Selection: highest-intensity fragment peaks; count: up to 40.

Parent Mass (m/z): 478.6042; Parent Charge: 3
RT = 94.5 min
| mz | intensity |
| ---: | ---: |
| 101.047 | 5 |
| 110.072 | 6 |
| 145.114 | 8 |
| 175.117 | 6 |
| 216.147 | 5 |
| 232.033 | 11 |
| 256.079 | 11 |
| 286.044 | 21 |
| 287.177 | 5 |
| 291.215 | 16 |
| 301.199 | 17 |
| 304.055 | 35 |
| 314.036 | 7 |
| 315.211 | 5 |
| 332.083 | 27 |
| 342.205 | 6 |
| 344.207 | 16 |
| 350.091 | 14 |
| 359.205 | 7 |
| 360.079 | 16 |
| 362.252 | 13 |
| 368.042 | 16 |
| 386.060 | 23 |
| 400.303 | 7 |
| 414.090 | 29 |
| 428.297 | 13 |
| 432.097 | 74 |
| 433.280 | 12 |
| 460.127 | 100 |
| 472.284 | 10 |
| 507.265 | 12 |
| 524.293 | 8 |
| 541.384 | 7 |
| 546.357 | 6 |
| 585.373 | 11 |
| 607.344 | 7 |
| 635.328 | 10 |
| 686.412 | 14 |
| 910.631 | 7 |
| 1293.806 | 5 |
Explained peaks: 359.21 [y3 +SRP], 472.28 [y4 +L], 585.37 [y5 +L], 686.41 [y6 +T], 216.15 [b1 +[iTRAQ4plex]-A], 344.21 [b3 +AG], 507.27 [b4 +Y], 635.33 [b5 +Q]
Shortlist:
  [iTRAQ4plex]-AAGYQITLLSRP (90%)
Calculated monoisotopic mass: 1432.8160 Da; Backbone bonds with an ion: 8 of 11; Protein: DUF3426 domain-containing protein (DN052_07230, A0A2W1KLS3); Species: Acidithiobacillus ferrooxidans; Neutral mass: 1432.791 Da; Order not fixed by the main ion series: A2-G3, S10-P12

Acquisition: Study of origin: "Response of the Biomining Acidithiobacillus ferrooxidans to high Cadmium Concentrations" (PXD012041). The sample under study is from Acidithiobacillus ferrooxidans ATCC 53993. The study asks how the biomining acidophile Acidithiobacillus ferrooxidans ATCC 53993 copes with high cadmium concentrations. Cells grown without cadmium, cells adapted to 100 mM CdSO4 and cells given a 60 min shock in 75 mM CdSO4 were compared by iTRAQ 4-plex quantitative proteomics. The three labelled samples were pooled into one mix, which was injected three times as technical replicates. Conditions of this sample: strain: ATCC 53993; material: cells; itraq mix: control (114), adapted to 100 mM CdSO4 (115), 60 min shock in 75 mM CdSO4 (116). Proteolysis was carried out with trypsin. Instrument for these spectra: TripleTOF 5600.